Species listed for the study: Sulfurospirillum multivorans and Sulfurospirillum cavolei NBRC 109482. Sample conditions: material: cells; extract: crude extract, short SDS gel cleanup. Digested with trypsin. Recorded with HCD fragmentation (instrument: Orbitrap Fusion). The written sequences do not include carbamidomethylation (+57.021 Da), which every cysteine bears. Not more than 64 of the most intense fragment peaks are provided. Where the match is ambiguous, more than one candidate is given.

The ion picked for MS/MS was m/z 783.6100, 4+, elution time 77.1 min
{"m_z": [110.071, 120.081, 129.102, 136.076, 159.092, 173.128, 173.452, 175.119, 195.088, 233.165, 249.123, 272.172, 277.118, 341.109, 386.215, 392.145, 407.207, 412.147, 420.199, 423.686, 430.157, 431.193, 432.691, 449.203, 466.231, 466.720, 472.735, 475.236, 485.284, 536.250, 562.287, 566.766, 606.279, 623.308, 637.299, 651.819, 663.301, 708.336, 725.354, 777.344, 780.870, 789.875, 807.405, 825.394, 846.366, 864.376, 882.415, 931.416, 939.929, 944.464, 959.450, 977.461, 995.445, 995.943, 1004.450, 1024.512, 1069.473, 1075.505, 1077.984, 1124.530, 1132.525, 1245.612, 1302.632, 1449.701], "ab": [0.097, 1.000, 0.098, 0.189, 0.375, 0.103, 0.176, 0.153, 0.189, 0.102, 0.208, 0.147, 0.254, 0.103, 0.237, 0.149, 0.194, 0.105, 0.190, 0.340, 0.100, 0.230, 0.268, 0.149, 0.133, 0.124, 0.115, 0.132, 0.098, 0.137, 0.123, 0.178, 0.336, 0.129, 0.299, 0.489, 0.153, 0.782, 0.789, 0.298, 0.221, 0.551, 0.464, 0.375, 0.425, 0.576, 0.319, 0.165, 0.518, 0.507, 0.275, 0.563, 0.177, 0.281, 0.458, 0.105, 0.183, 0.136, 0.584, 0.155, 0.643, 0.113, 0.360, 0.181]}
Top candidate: GHGPAWGNSLFEDNAEFGLGMHVATETMR
Reliability: very strong, 99%
Runners-up: none found
Elemental formula: C136H199N39O43S2 | Monoisotopic mass: 3130.4025 Da | Precursor mass error: +2.7 ppm | Intensity explained: 87% | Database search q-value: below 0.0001 | Source protein: Pyruvate-ferredoxin/flavodoxin oxidoreductase (por, A0AA86AQI5) | Position in protein: 867-895 | Taxon: Sulfurospirillum multivorans | Order not fixed by the main ion series: G1-H2, G3-A5, T27-M28
Peak annotations:
* 110.07 = Imm-H
* 120.08 = Imm-F
* 159.09 = Imm-W
* 175.12 = y1
* 195.09 = b2
* 249.12 = int FE-CO
* 277.12 = int FE
* 392.15 = int FED
* 407.21 = y3
* 420.20 = b5
* 423.69 = b9-H2O++
* 430.16 = int EDNA
* 432.69 = b9++
* 472.74 = y8++
* 536.25 = y4
* 566.77 = y10++
* 606.28 = b6
* 623.31 = y11++
* 637.30 = y5
* 651.82 = y12++
* 663.30 = b7
* 708.34 = y6
* 725.35 = y13++
* 777.34 = b8
* 780.87 = y14-H2O++
* 789.88 = y14++
* 807.41 = y7
* 825.39 = y15++
* 846.37 = b9-H2O
* 864.38 = b9
* 882.42 = y16++
* 931.42 = y17-NH3++
* 939.93 = y17++
* 944.46 = y8
* 959.45 = b10-H2O
* 977.46 = b10
* 995.45 = y18-H2O++
* 995.94 = y18-NH3++
* 1004.45 = y18++
* 1069.47 = y19-NH3++
* 1075.51 = y9
* 1077.98 = y19++
* 1124.53 = b11
* 1132.53 = y10
* 1245.61 = y11
* 1302.63 = y12
* 1449.70 = y13